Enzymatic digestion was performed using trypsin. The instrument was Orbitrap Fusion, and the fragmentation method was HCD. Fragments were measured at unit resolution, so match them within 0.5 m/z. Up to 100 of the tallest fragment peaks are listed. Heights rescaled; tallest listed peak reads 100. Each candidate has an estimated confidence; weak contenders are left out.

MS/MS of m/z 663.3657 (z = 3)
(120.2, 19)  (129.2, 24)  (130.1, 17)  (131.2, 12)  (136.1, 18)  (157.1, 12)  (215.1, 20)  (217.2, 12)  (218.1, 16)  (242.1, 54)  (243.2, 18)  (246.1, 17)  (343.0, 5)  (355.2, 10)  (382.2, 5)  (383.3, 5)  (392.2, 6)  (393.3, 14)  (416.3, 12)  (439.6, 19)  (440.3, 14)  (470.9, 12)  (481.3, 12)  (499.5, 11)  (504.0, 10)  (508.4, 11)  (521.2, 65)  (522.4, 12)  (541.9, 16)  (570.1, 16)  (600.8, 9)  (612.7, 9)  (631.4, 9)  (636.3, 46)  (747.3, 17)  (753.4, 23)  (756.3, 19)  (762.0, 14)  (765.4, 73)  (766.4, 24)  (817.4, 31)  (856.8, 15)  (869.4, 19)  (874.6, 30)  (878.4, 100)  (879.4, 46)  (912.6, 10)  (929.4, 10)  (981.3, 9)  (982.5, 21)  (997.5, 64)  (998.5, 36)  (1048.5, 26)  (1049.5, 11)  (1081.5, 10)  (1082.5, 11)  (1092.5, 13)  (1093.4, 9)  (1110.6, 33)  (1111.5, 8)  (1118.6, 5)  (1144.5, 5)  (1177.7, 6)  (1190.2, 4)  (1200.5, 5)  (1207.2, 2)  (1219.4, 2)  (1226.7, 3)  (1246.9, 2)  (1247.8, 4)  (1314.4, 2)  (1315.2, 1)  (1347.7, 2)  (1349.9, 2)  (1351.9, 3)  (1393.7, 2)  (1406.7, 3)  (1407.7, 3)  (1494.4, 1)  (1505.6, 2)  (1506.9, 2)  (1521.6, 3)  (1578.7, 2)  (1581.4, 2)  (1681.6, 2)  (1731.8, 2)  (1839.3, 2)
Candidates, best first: {"LQIKVNDEGIIEDARFK": "99%"}
Precursor mass error: +0.7 ppm; Bond coverage: 11 of 16; Precursor neutral mass: 1987.075 Da
Ion assignments: 878.4 is y7 | 765.4 is y6 | 521.2 is y4 | 997.5 is b9 | 242.1 is b2 | 636.3 is y5 | 879.4 is y7 M+1 | 998.5 is b9 M+1 | 1110.6 is b10 | 817.4 is y14(2+) | 1048.5 is y9 | 766.4 is y6 M+1 | 753.4 is y13(2+) | 120.2 is imm F | 439.6 is y7(2+) | 747.3 is y6-H2O | 393.3 is y10(3+) | 1092.5 is b10-H2O | 470.9 is b8(2+) | 522.4 is y4 M+1 | 499.5 is b9(2+) | 1049.5 is y9 M+1 | 912.6 is b16-H2O(2+) | 355.2 is b3 | 1093.4 is b10-H2O M+1 | 612.7 is b11(2+) | 1111.5 is b10 M+1 | 1177.7 is y10 | 1407.7 is y12 M+1 | 1406.7 is y12